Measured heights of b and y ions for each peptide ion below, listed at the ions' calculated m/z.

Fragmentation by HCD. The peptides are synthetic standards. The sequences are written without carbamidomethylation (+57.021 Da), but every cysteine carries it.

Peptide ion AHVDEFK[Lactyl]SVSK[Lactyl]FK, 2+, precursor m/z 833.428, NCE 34
{147.1128, 11}[y1] {209.1033, 100}[b2] {294.1812, 13}[y2] {308.1717, 26}[b3] {423.1987, 8}[b4] {494.2973, 13}[y3]
{552.2413, 8}[b5] {581.3293, 24}[y4] {680.3978, 6}[y5] {699.3097, 8}[b6] {767.4298, 17}[y6] {797.9092, 9}[y12++]
{899.4258, 7}[b7] {967.5459, 8}[y7] {986.4578, 4}[b8] {1085.5262, 2}[b9] {1114.6143, 10}[y8] {1172.5582, 3}[b10]
{1358.6838, 22}[y10] {1372.6743, 2}[b11] {1457.7522, 21}[y11]

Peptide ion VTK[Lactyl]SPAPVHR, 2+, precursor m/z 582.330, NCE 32
{175.1190, 28}[y1] {201.1234, 11}[b2] {290.1717, 1}[y5++] {312.1779, 6}[y2] {338.6981, 9}[y6++] {382.2141, 12}[y7++]
{401.2395, 5}[b3] {411.2463, 1}[y3] {482.2722, 2}[y8++] {488.2715, 9}[b4] {508.2990, 15}[y4] {579.3362, 9}[y5]
{585.3243, 2}[b5] {676.3889, 100}[y6] {763.4210, 71}[y7] {963.5370, 20}[y8] {989.5414, 1}[b9]

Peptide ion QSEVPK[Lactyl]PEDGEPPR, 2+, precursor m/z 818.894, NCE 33
{175.1190, 8}[y1] {216.0979, 12}[b2] {272.1717, 1}[y2] {345.1405, 22}[b3] {369.2245, 19}[y3] {444.2089, 5}[b4]
{448.7090, 1}[y8++] {548.7671, 2}[y9++] {555.2885, 19}[y5] {597.2935, 14}[y10++] {646.8277, 2}[y11++] {670.3155, 3}[y6]
{741.3777, 1}[b6] {799.3581, 1}[y7] {896.4108, 49}[y8] {1096.5270, 4}[y9] {1193.5797, 100}[y10] {1292.6481, 7}[y11]
{1421.6907, 3}[y12] {1508.7228, 1}[y13]

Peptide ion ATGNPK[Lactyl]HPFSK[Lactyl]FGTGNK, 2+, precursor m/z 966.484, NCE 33
{147.1128, 9}[y1] {173.0921, 17}[b2] {261.1557, 10}[y2] {318.1772, 12}[y3] {344.1565, 18}[b4] {419.2249, 9}[y4]
{441.2092, 6}[b5] {476.2463, 18}[y5] {623.3148, 31}[y6] {641.3253, 17}[b6] {778.3842, 44}[b7] {794.9095, 29}[y13++]
{823.4308, 14}[y7] {910.4629, 15}[y8] {1057.5312, 8}[y9] {1154.5841, 100}[y10] {1291.6429, 34}[y11] {1456.7219, 7}[b12]
{1588.8118, 8}[y13]

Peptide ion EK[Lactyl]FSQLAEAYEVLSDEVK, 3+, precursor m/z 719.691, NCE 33
{147.1128, 24}[y1] {246.1812, 33}[y2] {330.1660, 33}[b2] {345.6871, 2}[y6++] {346.6661, 8}[b5++] {375.2238, 16}[y3]
{403.2082, 35}[b6++] {438.7267, 49}[b7++] {477.2344, 21}[b3] {490.2508, 29}[y4] {503.2480, 34}[b8++] {538.7666, 16}[b9++]
{564.2664, 8}[b4] {577.2828, 100}[y5] {620.2982, 2}[b10++] {690.3668, 96}[y6] {692.3250, 69}[b5] {789.4352, 90}[y7]
{805.4091, 64}[b6] {876.4462, 27}[b7] {918.4778, 81}[y8] {1005.4888, 17}[b8] {1076.5259, 30}[b9] {1081.5411, 66}[y9]
{1152.5782, 30}[y10] {1239.5892, 3}[b10] {1281.6208, 20}[y11] {1352.6580, 8}[y12] {1368.6318, 2}[b11]

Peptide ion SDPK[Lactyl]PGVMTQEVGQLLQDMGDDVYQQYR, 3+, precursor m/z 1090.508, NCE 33
{175.1190, 83}[y1] {466.2408, 47}[y3] {500.2351, 79}[b4] {594.2994, 60}[y4] {757.3628, 67}[y5] {856.4312, 51}[y6]
{971.4581, 42}[y7] {1143.5065, 100}[y9] {1274.5470, 53}[y10] {1389.5740, 92}[y11] {1517.6326, 42}[y12] {1630.7166, 43}[y13]

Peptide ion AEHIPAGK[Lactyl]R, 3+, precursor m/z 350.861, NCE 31
{175.1190, 39}[y1] {188.1212, 1}[y2++] {201.0870, 1}[b2] {216.6319, 5}[y3++] {300.6768, 22}[y5++] {338.1459, 47}[b3]
{357.2189, 1}[y6++] {375.2350, 17}[y2] {425.7483, 1}[y7++] {432.2565, 100}[y3] {490.2696, 8}[y8++] {503.2936, 40}[y4]
{600.3464, 36}[y5] {619.3198, 1}[b6] {676.3413, 1}[b7] {713.4304, 2}[y6]

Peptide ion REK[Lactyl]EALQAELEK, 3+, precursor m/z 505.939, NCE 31
{147.1128, 100}[y1] {276.1554, 11}[y2] {286.1510, 7}[b2] {308.1585, 19}[b4++] {343.6770, 28}[b5++] {389.2395, 3}[y3]
{486.2671, 14}[b3] {499.7669, 4}[b8++] {518.2820, 14}[y4] {589.3192, 55}[y5] {615.3097, 48}[b4] {686.3468, 84}[b5]
{717.3777, 26}[y6] {799.4308, 42}[b6] {830.4618, 12}[y7] {927.4894, 9}[b7]

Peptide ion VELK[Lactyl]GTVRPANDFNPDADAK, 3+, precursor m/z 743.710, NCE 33
{147.1128, 17}[y1] {218.1499, 50}[y2] {229.1183, 80}[b2] {308.6505, 1}[y6++] {333.1768, 15}[y3] {342.2024, 9}[b3]
{404.2140, 26}[y4] {478.2822, 1}[b8++] {519.2409, 3}[y5] {542.3184, 2}[b4] {616.2937, 43}[y6] {637.7860, 1}[y12++]
{700.3876, 1}[b6] {715.8366, 6}[y13++] {730.3366, 10}[y7] {765.3708, 6}[y14++] {815.8947, 10}[y15++] {844.4053, 100}[y16++]
{877.4050, 12}[y8] {944.4634, 44}[y17++] {955.5571, 2}[b8] {992.4319, 1}[y9] {1001.0054, 33}[y18++] {1065.5267, 8}[y19++]
{1106.4749, 2}[y10] {1237.6899, 1}[b11] {1274.5648, 9}[y12] {1352.7168, 2}[b12] {1430.6659, 1}[y13] {1613.8282, 2}[b14]
{1687.8035, 1}[y16]

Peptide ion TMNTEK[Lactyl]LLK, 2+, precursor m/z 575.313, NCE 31
{147.1128, 87}[y1] {233.0954, 42}[b2] {260.1969, 18}[y2] {347.1384, 8}[b3] {373.2809, 14}[y3] {389.1760, 5}[b6++]
{402.2473, 15}[y6++] {573.3970, 12}[y4] {577.2286, 1}[b5] {702.4396, 17}[y5] {777.3447, 4}[b6] {803.4873, 53}[y6]
{917.5302, 100}[y7] {1048.5707, 2}[y8]